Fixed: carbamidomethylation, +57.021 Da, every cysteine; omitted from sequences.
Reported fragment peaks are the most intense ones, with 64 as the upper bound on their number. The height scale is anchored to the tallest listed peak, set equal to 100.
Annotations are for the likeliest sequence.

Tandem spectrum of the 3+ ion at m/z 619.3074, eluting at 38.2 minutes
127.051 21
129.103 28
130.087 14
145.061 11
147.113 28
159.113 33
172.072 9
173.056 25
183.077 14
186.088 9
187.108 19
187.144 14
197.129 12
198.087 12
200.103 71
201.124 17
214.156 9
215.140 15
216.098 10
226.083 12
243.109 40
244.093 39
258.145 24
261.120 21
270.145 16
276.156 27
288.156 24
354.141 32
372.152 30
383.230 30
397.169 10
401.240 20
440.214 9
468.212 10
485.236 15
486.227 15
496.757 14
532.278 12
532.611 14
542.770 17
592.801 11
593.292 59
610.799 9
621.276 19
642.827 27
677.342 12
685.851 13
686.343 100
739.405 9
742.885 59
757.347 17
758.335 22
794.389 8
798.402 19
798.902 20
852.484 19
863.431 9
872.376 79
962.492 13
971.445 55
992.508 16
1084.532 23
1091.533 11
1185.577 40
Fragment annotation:
147.113 → y1 +K
276.156 → y2 +E
621.276 → y5 +SEQ(+0.98)
758.335 → y6 +H
872.376 → y7 +N
971.445 → y8 +V
486.227 → y8++
1084.532 → y9 +L
542.770 → y9++
1185.577 → y10 +T
593.292 → y10++
642.827 → y11++ +V
686.343 → y12++ +S
742.885 → y13++ +I
173.056 → b2 +GD
244.093 → b3 +A
372.152 → b4 +Q
485.236 → b5 +I
129.103 → y1-H2O
130.087 → y1-NH3
258.145 → y2-H2O
677.342 → y12-H2O++
798.402 → y14-NH3++
226.083 → b3-H2O
354.141 → b4-H2O
468.212 → b5-NH3
145.061 → a2
216.098 → a3
159.113 → int SV-CO
187.108 → int SV
187.144 → int TL-CO
197.129 → int TL-H2O
200.103 → int AQ
201.124 → int IS
215.140 → int TL
270.145 → int SVT-H2O
288.156 → int SVT
401.240 → int ISVT
798.902 → y14-NH3++ isotope
Putative peptide: GDAQISVTLVNHSEQ(+0.98)EK
Assignment confidence: high, 95%
Close rivals: none
Modified residues: deamidation on Q15
Calculated mass: 1854.8959 Da
Precursor mass error: +2.4 ppm
Matched intensity: 76%
Cleavages seen: 13 of 16
Protein's organism: Homo sapiens
Order taken from the database: G1-D2, S13-Q15

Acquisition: Biological source: Homo sapiens. The digesting enzyme was trypsin. Fragmentation technique: HCD.